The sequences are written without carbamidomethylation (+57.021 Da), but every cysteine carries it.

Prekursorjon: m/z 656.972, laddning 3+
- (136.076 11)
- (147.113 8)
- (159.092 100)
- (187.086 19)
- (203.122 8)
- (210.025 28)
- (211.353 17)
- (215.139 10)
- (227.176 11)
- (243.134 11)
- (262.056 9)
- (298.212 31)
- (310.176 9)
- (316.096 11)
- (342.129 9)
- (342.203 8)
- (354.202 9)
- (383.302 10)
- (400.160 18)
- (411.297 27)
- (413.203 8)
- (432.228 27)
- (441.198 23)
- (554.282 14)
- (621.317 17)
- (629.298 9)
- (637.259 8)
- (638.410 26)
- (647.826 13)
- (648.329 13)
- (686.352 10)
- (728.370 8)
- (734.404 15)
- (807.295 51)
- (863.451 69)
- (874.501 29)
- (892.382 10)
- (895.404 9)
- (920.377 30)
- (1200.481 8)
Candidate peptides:
1. DFHYEDIWPEDVIYK 0.90
Modified residues: none
Theoretical neutral mass: 1967.8941 Da
Intensity explained: 50%
Source protein: Light-independent protochlorophyllide reductase iron-sulfur ATP-binding protein (chlL, P28373)
Residues: 64-78
Protein's organism: Synechocystis sp.
Peak assignments:
- (136.076 11) (Y immonium)
- (147.113 8) (y1)
- (159.092 100) (W immonium)
- (187.086 19) (?)
- (203.122 8) (?)
- (210.025 28) (?)
- (211.353 17) (?)
- (215.139 10) (?)
- (227.176 11) (?)
- (243.134 11) (?)
- (262.056 9) (?)
- (298.212 31) (?)
- (310.176 9) (y2)
- (316.096 11) (?)
- (342.129 9) (internal PED)
- (342.203 8) (?)
- (354.202 9) (?)
- (383.302 10) (?)
- (400.160 18) (b3)
- (411.297 27) (?)
- (413.203 8) (?)
- (432.228 27) (y7²⁺)
- (441.198 23) (internal PEDV)
- (554.282 14) (internal PEDVI)
- (621.317 17) (?)
- (629.298 9) (?)
- (637.259 8) (?)
- (638.410 26) (?)
- (647.826 13) (?)
- (648.329 13) (?)
- (686.352 10) (?)
- (728.370 8) (?)
- (734.404 15) (?)
- (807.295 51) (b6)
- (863.451 69) (y7)
- (874.501 29) (?)
- (892.382 10) (a7)
- (895.404 9) (?)
- (920.377 30) (b7)
- (1200.481 8) (?)

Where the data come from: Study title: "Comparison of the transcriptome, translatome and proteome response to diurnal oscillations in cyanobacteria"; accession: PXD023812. Origin (species): Synechocystis sp. PCC 6803 substr. GT-I. Recorded for this sample: strain: PCC 6803 substrain GT-I; material: cells; medium: BG-11; setting: turbidostat photobioreactor, artificial day-night light regime, 7% CO2. For digestion, trypsin was used. The instrument was Q Exactive HF, and the fragmentation method was HCD.